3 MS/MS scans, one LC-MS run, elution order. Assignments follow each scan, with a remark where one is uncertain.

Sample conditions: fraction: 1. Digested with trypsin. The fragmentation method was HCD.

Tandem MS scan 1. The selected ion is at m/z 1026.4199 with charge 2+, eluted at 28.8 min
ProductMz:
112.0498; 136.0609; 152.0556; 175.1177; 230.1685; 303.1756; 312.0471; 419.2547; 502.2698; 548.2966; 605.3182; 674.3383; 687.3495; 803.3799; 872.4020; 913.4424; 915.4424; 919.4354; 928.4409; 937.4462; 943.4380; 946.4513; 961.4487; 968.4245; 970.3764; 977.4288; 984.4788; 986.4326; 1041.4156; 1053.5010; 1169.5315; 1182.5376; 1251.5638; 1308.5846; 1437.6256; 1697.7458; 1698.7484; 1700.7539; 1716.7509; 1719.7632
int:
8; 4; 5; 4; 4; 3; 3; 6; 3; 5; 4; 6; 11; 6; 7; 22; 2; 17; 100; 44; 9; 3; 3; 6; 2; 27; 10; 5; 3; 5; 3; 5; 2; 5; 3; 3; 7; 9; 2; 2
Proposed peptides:
1. [TMTpro]-NEGS[Phospho]ES[Phospho]APEGQAQQR [0.99]
Ions assigned: 175.1177 -> y1, 303.1756 -> y2, 419.2547 -> b1, 502.2698 -> y4, 548.2966 -> b2, 605.3182 -> b3, 674.3383 -> b4-H3PO4, 687.3495 -> y6, 803.3799 -> b5-H3PO4, 913.4424 -> y8, 970.3764 -> b6-H3PO4, 977.4288 -> precursor-H3PO4²⁺, 984.4788 -> y9, 1041.4156 -> b7-H3PO4, 1053.5010 -> y10-H3PO4, 1182.5376 -> y11-H3PO4

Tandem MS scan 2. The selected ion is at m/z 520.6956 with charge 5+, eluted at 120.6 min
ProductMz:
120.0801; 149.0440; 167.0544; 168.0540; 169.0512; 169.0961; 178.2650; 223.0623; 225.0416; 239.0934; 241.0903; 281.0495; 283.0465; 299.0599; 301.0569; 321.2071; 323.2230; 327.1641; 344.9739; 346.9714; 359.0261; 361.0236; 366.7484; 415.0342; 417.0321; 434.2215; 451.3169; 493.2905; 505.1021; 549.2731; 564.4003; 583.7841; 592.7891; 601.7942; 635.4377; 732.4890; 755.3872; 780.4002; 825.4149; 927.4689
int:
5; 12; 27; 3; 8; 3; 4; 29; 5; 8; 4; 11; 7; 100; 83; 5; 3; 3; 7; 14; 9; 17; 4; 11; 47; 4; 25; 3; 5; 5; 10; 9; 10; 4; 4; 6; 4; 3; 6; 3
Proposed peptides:
1. [TMTpro]-RSPAAFTS[Phospho]PPIGTVTPALK[TMTpro] [0.50]
2. [TMTpro]-RS[Phospho]PAAFTSPPIGTVTPALK[TMTpro] [0.20]
3. [TMTpro]-RSPAAFT[Phospho]SPPIGTVTPALK[TMTpro] [0.05]
Ions assigned, assuming the first: 120.0801 -> imm. F, 366.7484 -> y4²⁺, 451.3169 -> y1, 564.4003 -> y2, 592.7891 -> b8-H2O²⁺, 601.7942 -> b8²⁺, 635.4377 -> y3, 732.4890 -> y4, 755.3872 -> b11²⁺, 825.4149 -> b13-H2O²⁺

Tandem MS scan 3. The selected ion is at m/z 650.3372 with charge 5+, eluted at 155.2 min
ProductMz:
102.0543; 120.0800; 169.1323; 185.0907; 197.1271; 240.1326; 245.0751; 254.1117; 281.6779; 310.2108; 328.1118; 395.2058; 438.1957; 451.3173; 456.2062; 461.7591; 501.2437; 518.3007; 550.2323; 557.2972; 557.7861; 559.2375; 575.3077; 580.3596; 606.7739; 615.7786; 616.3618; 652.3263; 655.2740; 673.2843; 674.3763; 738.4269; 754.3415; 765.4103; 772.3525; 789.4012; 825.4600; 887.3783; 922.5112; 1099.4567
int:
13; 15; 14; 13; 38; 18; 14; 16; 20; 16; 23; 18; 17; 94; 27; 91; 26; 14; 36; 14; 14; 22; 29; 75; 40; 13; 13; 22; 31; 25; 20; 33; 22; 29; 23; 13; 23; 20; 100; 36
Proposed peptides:
1. [TMTpro]-GS[Phospho]GSVDETLFALPAASEPVIPSSAEK[TMTpro] [0.85]
Ions assigned: 102.0543 -> imm. E, 120.0800 -> imm. F, 169.1323 -> internal-PV-CO, 185.0907 -> internal-PS, 197.1271 -> internal-PV, 240.1326 -> internal-PAA, 245.0751 -> internal-DE, 281.6779 -> y2-H2O²⁺, 310.2108 -> internal-PVI, 451.3173 -> y1, 456.2062 -> internal-PAASE, 461.7591 -> y6²⁺, 518.3007 -> y7²⁺, 575.3077 -> b4-H3PO4, 580.3596 -> y2, 616.3618 -> y9²⁺, 655.2740 -> b4-H2O, 673.2843 -> b4, 674.3763 -> b5-H3PO4, 738.4269 -> y4, 754.3415 -> b5-H2O, 772.3525 -> b5, 789.4012 -> b6-H3PO4, 825.4600 -> y5, 887.3783 -> b6, 922.5112 -> y6, 1099.4567 -> b8-H2O